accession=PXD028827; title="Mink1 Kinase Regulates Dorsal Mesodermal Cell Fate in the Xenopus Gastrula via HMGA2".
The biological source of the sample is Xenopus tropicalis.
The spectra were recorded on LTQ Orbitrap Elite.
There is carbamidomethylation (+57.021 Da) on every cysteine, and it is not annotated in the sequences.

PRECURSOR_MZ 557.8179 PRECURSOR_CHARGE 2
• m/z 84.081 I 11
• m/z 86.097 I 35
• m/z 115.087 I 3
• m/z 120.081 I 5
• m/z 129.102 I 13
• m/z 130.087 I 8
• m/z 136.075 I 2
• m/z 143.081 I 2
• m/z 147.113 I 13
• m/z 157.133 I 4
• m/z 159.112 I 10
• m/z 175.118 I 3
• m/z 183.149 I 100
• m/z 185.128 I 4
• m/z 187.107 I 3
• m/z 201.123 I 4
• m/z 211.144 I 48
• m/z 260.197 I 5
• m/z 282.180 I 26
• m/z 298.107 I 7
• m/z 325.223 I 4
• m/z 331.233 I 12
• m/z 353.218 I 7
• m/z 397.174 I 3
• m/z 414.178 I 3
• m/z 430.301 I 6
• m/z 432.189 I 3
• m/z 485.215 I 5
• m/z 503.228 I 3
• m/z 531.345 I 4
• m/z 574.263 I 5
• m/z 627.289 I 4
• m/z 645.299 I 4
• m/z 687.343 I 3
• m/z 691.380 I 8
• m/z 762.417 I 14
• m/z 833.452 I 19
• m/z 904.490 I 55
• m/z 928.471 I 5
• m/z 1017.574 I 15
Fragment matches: y1 at 147.113; y2 at 260.197; y3 at 331.233; y4 at 430.301; y5 at 531.345; y6 at 691.380; y7 at 762.417; y8 at 833.452; y9 at 904.490; y10 at 1017.574; b2 at 211.144; b3 at 282.180; b4 at 353.218; y1-H2O at 129.102; y1-NH3 at 130.087; a2 at 183.149; a4 at 325.223; int. AA-CO at 115.087; int. AA at 143.081; int. LA-CO at 157.133; int. LA at 185.128; int. TV at 201.123; int. ACTV at 432.189; immonium K-NH3 at 84.081; immonium L/I at 86.097
Putative peptide: PLAAACTVALK (secure, 99%)
Mods: only the fixed ones
Theoretical neutral mass: 1113.6216 Da
Precursor mass error: -0.3 ppm
Explained intensity: 86%